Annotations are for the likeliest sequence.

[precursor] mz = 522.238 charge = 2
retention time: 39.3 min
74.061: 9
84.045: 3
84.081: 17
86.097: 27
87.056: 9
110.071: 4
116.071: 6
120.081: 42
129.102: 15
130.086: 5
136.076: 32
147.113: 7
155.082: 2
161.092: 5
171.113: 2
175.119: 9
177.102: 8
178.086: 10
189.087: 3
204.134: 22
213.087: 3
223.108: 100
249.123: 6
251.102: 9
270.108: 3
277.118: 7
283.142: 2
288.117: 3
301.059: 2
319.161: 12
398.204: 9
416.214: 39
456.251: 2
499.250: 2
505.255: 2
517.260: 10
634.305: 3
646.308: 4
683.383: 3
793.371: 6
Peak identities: y1 +K at 147.113, y2 +G at 204.134, y3 +N[+0.9840] at 319.161, y4 +P at 416.214, y5 +T at 517.260, y6 +E at 646.308, y7 +F at 793.371, b2 +SY at 251.102, y1-H2O at 129.102, y1-NH3 at 130.086, y4-H2O at 398.204, y5-H2O at 499.250, a2 at 223.108, internal-PN[+0.9840] at 213.087, internal-FE-CO at 249.123, internal-PN[+0.9840]G at 270.108, internal-FE at 277.118, T immonium at 74.061, E-H2O immonium at 84.045, K-NH3 immonium at 84.081, F immonium at 120.081, Y immonium at 136.076
Suggested sequence: SYFETPN[+0.9840]GK [confident, 99%]
Modified residues: deamidation on N7; Formula: C47H66N10O17; Calculated monoisotopic mass: 1042.4607 Da; Matched intensity: 78%; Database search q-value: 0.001; Order not shown by the fragments: S1-Y2

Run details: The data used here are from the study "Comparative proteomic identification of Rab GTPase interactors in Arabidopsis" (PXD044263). The specimen is from Arabidopsis thaliana. Sample conditions: strain: Col-0; material: roots; treatment: naphthyl acetic acid; dose: 5 µM; time: 3 days after treatment (17 days growth); medium: 0.3x Murashige and Skoog, 1% sucrose, liquid; extract: anti-GFP co-immunoprecipitation of crosslinked microsomes. The protease here was trypsin. Spectra from Q Exactive.